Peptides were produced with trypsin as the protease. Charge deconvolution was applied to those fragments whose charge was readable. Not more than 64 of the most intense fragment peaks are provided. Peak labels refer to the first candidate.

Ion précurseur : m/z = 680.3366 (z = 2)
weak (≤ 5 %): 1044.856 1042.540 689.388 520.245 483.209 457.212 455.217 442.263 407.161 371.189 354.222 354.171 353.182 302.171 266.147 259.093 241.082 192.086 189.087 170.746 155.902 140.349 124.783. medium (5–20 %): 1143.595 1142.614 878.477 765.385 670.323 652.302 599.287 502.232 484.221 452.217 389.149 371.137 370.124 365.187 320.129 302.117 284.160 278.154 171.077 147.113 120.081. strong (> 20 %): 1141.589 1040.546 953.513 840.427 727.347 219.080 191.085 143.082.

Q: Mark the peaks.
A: 147.113 (y1 +K), 278.154 (y2 +M), 365.187 (y3 +S), 452.217 (y4 +S), 599.287 (y5 +F), 670.323 (y6 +A), 727.347 (y7 +G), 840.427 (y8 +L), 953.513 (y9 +L), 1040.546 (y10 +S), 1141.589 (y11 +T), 219.080 (b2 +SM), 320.129 (b3 +T), 407.161 (b4 +S), 520.245 (b5 +L), 302.117 (b3-H2O), 389.149 (b4-H2O), 502.232 (b5-H2O), 191.085 (a2), 171.077 (internal-TS-H2O), 189.087 (internal-TS), 284.160 (internal-TSL-H2O), 302.171 (internal-TSL), 120.081 (imm(F)), 192.086 (a2 13C)

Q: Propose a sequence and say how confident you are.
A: {"SMTSLLGAFSSMK": "high"}

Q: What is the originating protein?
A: Uncharacterized protein LOC113497022 (LOC113497022, A0A7E5VV90, Trichoplusia ni), residues 351 to 363.

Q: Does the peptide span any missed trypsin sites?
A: No.

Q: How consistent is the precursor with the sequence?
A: The expected m/z is 680.3360, making the error +0.9 ppm.